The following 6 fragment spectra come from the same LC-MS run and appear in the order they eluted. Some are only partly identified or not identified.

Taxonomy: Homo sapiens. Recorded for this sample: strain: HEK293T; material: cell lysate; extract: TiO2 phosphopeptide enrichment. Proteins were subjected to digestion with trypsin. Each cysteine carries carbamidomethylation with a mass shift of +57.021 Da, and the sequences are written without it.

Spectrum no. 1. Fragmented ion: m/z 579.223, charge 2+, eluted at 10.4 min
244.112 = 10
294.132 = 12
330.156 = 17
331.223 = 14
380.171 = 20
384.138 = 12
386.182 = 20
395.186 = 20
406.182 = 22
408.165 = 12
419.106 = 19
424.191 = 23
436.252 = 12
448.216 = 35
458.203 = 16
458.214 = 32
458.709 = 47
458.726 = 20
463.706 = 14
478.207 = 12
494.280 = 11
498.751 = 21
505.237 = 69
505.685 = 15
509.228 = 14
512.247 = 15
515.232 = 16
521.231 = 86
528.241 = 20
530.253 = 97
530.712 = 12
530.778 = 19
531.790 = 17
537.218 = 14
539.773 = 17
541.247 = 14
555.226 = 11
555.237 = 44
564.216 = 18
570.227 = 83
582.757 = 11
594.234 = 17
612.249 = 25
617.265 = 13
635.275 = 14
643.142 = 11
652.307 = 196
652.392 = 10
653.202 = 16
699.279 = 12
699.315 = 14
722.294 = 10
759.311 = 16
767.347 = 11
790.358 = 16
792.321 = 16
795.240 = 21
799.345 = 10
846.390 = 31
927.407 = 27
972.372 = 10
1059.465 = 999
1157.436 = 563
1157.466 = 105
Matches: {"SGS(+79.97)GHFGSGER": "low, 60%", "S(+79.97)GSGHFGSGER": "low, 40%"}
Taxon: Homo sapiens; Precursor neutral mass: 1156.431 Da
Peaks accounted for, assuming the first:
386.182: y7-H2O++
395.186: y7++
408.165: b5-H3PO4
448.216: y4
458.203: y9-H3PO4++
505.237: y5
612.249: b7-H3PO4
635.275: y6-NH3
652.307: y6
846.390: y8
1157.436: parent

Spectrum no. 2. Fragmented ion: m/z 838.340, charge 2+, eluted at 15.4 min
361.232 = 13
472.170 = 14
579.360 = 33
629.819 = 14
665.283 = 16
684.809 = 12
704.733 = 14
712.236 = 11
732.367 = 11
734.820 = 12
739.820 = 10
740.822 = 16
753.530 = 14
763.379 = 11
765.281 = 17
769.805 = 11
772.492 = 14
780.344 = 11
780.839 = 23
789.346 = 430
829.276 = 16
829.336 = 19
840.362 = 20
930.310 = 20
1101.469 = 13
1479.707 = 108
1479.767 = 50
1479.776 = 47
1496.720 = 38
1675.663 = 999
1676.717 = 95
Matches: {"HKLTVS(+79.97)DGES(+79.97)GEEK": "fairly high, 85%", "another sequence or form": "very low, 15%"}
Modifications: phosphorylation on S6 and phosphorylation on S10; Bonds covered: 4 of 13; Taxon: Homo sapiens; Precursor neutral mass: 1674.665 Da; Residues whose order the peaks leave open: K2-V5, D7-E13
Peaks accounted for:
361.232: b3-H2O
579.360: b5
765.281: b13++
769.805: y13++
789.346: parent-H3PO4++
829.336: parent-H2O++
930.310: y8
1675.663: parent

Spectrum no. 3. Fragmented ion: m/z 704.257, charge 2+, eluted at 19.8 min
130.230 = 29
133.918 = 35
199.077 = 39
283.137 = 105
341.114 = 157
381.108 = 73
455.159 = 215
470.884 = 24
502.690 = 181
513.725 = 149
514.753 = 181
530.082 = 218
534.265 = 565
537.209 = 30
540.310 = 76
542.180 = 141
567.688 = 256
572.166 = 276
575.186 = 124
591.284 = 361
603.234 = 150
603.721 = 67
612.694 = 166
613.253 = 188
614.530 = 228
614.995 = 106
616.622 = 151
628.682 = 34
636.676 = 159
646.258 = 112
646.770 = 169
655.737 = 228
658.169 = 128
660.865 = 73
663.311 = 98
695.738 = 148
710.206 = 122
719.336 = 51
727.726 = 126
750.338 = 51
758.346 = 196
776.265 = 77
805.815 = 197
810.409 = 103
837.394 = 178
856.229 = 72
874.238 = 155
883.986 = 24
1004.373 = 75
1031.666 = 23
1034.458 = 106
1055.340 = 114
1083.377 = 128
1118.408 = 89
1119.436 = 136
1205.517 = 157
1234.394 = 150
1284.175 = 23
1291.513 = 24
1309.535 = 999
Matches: {"SDSGGS(+79.97)SSEPFDR": "low, 60%", "SDSGGSS(+79.97)SEPFDR": "very low, 35%"}
Taxon: Homo sapiens; Precursor neutral mass: 1406.499 Da
Peaks accounted for, assuming the first:
502.690: y8++
534.265: y4
603.234: y11++
658.169: b7
663.311: y5
695.738: parent-NH3++
750.338: y6
776.265: b9-H3PO4
856.229: b9-H2O
874.238: b9
1004.373: y8
1118.408: y10

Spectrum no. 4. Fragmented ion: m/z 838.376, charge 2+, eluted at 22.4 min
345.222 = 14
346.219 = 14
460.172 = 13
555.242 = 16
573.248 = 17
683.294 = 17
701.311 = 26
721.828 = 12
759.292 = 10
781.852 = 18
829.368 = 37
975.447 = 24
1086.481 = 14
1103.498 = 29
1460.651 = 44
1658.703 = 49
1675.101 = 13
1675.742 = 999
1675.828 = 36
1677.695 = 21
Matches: {"NTEDLQCY(+79.97)VKPTK": "fairly high, 90%"}
Modifications: phosphorylation on Y8; Bonds covered: 4 of 12; Taxon: Homo sapiens; Precursor neutral mass: 1674.737 Da; Residues whose order the peaks leave open: N1-T2, E3-D4, C7-K13
Peaks accounted for:
460.172: b4
555.242: b5-H2O
573.248: b5
683.294: b6-H2O
701.311: b6
721.828: y11-H2O++
829.368: parent-H2O++
975.447: y7
1086.481: y8-NH3
1103.498: y8
1460.651: y11
1675.742: parent

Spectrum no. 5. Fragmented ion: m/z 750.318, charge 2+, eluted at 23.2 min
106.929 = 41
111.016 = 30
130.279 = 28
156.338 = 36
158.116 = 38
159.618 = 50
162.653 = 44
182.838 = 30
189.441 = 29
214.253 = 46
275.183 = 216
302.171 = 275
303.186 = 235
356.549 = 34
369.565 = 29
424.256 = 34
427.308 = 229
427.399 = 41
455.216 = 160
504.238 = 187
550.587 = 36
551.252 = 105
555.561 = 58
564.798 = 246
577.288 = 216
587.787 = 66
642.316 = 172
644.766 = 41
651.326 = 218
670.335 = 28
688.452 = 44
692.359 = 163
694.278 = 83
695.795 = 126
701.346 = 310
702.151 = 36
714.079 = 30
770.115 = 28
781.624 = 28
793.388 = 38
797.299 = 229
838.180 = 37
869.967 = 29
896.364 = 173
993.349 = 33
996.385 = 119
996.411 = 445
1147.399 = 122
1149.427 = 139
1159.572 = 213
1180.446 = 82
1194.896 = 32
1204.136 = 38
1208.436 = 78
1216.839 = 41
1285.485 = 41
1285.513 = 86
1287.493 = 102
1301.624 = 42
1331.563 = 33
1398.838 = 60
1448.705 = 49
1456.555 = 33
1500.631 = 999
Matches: {"LTSDSTVYDY(+79.97)AGK": "low, 45%", "LTSDSTVY(+79.97)DYAGK": "very low, 30%", "another sequence or form": "very low, 25%"}
Precursor neutral mass: 1498.621 Da
Peaks accounted for, assuming the first:
302.171: b3
504.238: b5
996.411: y8
1180.446: y10-H2O
1285.485: y11

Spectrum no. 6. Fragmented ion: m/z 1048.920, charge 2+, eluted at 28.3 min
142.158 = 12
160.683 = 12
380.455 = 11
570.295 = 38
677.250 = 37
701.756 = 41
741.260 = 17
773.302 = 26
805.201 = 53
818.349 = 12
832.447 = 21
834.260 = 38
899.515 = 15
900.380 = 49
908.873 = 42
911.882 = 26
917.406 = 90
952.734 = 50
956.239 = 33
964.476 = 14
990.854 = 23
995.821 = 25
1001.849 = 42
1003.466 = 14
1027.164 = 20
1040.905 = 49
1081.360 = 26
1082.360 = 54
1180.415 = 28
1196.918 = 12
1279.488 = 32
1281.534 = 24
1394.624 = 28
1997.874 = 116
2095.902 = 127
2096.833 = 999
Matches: {"TDMDNQIVVSDY(+79.97)AQM(+15.99)DR": "low, 50%", "TDMDNQIVVS(+79.97)DYAQM(+15.99)DR": "very low, 10%", "another sequence or form": "low, 40%"}
Precursor neutral mass: 2095.825 Da
Peaks accounted for, assuming the first:
818.349: b7
900.380: b8-NH3
917.406: b8
1081.360: y8
1180.415: y9
1279.488: y10